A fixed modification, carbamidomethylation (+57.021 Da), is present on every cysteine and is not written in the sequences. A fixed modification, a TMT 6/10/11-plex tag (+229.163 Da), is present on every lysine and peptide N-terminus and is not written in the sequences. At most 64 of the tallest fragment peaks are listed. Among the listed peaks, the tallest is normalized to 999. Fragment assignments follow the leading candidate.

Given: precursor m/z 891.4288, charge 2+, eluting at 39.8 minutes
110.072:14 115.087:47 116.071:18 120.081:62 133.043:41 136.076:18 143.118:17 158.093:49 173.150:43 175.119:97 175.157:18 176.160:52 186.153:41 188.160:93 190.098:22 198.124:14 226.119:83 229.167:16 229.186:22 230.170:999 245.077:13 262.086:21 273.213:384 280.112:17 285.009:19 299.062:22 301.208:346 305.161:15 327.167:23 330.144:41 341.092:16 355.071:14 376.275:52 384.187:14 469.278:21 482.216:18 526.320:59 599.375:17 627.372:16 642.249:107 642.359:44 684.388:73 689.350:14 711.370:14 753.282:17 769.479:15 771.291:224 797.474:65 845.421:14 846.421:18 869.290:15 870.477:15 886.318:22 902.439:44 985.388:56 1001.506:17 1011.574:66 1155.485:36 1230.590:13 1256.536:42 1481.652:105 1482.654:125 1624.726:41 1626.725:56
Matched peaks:
- immonium F, 120.08
- immonium C(cam), 133.04
- y1-NH3, 158.09
- y1, 175.12
- int PQ-CO, 198.12
- int PQ, 226.12
- tag ion, 230.17
- int DE, 245.08
- a1, 273.21
- b1, 301.21
- y2-NH3, 305.16
- int PQT, 327.17
- int PQTG, 384.19
- y3, 482.22
- b3, 526.32
- a4, 599.38
- b4, 627.37
- y4, 642.25
- b5, 684.39
- y5-H2O, 753.28
- a6, 769.48
- y5, 771.29
- b6, 797.47
- y6-NH3, 869.29
- y6, 886.32
- y7, 985.39
- b8, 1011.57
- y9, 1155.49
- y10, 1256.54
- y12, 1481.65
- y12 isotope, 1482.65
Proposed sequence: APQTGIVDECCFR
Estimated probability: 0.99
Modifications: only the fixed ones; Elemental formula: C72[13C]4H121N20[15N]O24S2; Monoisotopic mass: 1780.8439 Da; Error: -0.5 ppm; Share of listed intensity explained: 77%; Bond coverage: 10 of 12; From protein: Insulin-like growth factor 1 (Igf1, P05017); Location: 86-98

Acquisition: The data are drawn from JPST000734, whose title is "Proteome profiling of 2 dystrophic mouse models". Species of origin: Mus musculus. Conditions of this sample: strain: C57BL/6 background; material: tibialis anterior muscle; health: mixed: healthy and Duchenne muscular dystrophy models; multiplexed genotypes: wild type, mdx, mdx52 (3 mice each); fraction: IEF fraction 41. The sample was digested using trypsin. The measurements used Q Exactive as the mass spectrometer and HCD for fragmentation.